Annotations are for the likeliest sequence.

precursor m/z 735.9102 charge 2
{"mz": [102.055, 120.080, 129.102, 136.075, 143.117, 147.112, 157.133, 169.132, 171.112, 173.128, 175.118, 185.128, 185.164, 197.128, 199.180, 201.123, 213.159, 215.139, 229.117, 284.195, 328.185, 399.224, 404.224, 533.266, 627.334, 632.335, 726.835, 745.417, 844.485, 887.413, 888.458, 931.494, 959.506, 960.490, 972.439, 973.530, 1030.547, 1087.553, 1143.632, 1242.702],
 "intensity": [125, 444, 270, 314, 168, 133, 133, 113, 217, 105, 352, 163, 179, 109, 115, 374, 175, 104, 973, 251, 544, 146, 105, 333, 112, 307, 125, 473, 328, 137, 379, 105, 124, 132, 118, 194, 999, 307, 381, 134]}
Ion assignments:
- y1, 175.118
- y3, 404.224
- y4, 533.266
- y5, 632.335
- y6, 745.417
- y7, 844.485
- y8, 973.530
- y9, 1030.547
- y10, 1143.632
- y11, 1242.702
- b2, 229.117
- b3, 328.185
- b6, 627.334
- a2, 201.123
- int(LG-CO), 143.117
- int(LG), 171.112
- int(VL-CO), 185.164
- int(VL), 213.159
- int(EVLG), 399.224
- Imm-E, 102.055
Top hit: VEVLGEVLVETQR - near certain, 99%
Molecular formula: C64H111N17O22 | Calculated mass: 1469.8090 Da | Precursor error: -2.1 ppm | Share of listed intensity explained: 64% | Cleavages seen: 10 of 12 | Observed mass: 1469.806 Da

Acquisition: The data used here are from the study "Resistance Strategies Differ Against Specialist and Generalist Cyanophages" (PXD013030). Experimental condition: organism: Synechococcus; treatment: cyanophage infection. Protease: trypsin. The mass spectrometer used was Q Exactive, with HCD as the fragmentation method.